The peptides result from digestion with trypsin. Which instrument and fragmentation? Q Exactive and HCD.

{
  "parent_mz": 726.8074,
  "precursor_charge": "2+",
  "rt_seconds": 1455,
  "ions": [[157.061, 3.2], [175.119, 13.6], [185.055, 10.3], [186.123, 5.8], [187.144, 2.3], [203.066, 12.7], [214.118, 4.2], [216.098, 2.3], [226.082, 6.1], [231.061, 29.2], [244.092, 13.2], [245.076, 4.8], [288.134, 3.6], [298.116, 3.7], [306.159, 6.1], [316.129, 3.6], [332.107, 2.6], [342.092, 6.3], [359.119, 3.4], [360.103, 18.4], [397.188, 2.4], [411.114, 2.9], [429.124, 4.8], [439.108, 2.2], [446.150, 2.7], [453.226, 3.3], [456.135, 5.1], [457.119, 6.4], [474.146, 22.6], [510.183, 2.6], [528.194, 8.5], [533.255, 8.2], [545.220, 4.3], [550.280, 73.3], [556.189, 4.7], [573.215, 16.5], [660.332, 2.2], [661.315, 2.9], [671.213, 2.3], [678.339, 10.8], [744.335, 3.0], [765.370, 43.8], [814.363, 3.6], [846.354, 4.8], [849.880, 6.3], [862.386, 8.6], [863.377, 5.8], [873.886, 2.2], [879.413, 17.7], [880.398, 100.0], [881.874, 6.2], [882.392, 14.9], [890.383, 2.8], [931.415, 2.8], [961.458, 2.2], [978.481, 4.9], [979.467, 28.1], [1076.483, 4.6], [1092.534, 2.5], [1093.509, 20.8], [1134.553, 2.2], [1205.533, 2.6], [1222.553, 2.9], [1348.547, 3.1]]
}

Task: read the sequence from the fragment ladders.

The precursor at m/z 726.8074 with charge 2+ has a neutral mass of 1451.600 Da.

y series, C-terminal end first, starting from the mass of water plus a proton (19.018):
y1 175.119: +156.101 = R
y2 306.159: +131.040 = M
y3 453.226: +147.067 = F
y4 550.280: +97.054 = P
y5 678.339: +128.059 = Q
y6 765.370: +87.031 = S
y7 880.398: +115.028 = tentatively D
y8 979.467: +99.069 = V
y9 1093.509: +114.042 = N
y10 1222.553: +129.044 = E
Remainder from the last y ion to MH+: 230.05 = tentatively D + D

b series, N-terminal end first, starting from the mass of a proton (1.007):
b2 231.061: +230.054 = tentatively D + D
b3 360.103: +129.042 = E
b4 474.146: +114.043 = N
b5 573.215: +99.069 = V

Combined: {230.054}ENV{115.028}SQPFMR. These steps give only the mass of each gap.

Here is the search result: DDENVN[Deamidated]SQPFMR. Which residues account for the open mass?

DD accounts for the 230.054 gap (calc. 230.054).
N[Deamidated] accounts for the 115.028 gap (calc. 115.027).
The peptide's calculated mass is 1451.599 Da.

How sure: secure, 99%
Fragment annotation:
175.119	y1
186.123	internal NV-CO
203.066	a2
214.118	internal NV
216.098	internal SQ
226.082	internal EN-H2O
231.061	b2
244.092	internal EN
245.076	internal DE
306.159	y2
332.107	a3
342.092	b3-H2O
359.119	internal DEN
360.103	b3
446.150	a4
453.226	y3
456.135	b4-H2O
457.119	b4-NH3
474.146	b4
533.255	y4-NH3
545.220	a5
550.280	y4
556.189	b5-NH3
573.215	b5
661.315	y5-NH3
671.213	b6-NH3
678.339	y5
765.370	y6
862.386	y7-H2O
863.377	y7-NH3
880.398	y7
961.458	y8-H2O
979.467	y8
1076.483	y9-NH3
1093.509	y9
1205.533	y10-NH3
1222.553	y10